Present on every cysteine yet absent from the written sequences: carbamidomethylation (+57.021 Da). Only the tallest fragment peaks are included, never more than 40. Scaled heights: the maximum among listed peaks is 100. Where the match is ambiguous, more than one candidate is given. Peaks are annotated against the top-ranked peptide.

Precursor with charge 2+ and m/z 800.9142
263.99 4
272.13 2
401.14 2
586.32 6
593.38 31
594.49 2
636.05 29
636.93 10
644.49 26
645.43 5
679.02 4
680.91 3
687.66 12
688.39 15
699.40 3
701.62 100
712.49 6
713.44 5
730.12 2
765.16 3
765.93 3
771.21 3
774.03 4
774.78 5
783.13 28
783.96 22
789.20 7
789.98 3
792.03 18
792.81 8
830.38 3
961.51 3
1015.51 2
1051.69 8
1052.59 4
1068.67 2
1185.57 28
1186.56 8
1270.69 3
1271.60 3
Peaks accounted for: y11(2+) (644.49), precursor-H2O(2+) (792.03), y12(2+) (687.66), y5 (586.32), y7 (830.38), y8 (961.51), y11-NH3 (1270.69), y6 (699.40), b7 (771.21), b9 (1015.51), y3 (401.14), y2 (272.13)
Best hit: LISPQTMMLGQEPR, secure
Elemental formula: C68H117N19O21S2; Monoisotopic mass: 1599.8113 Da; Error: +1.6 ppm; Bond coverage: 8 of 13; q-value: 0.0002; Organism: Chlamydomonas reinhardtii; Observed mass: 1599.814 Da

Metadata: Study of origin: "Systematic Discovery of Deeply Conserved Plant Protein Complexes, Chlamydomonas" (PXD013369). This sample is of Chlamydomonas reinhardtii origin. The sample: run type: fraction series; strain: UTEX 2337 (cell wall-less); material: whole cells; extract: nuclear extract (CelLytic PN kit); method: size exclusion fractionation (BioSep-SEC-s4000), Orbitrap Fusion; fraction: 14. The protein sample was treated with trypsin for digestion. Fragments were measured at unit resolution, so match them within 0.5 m/z.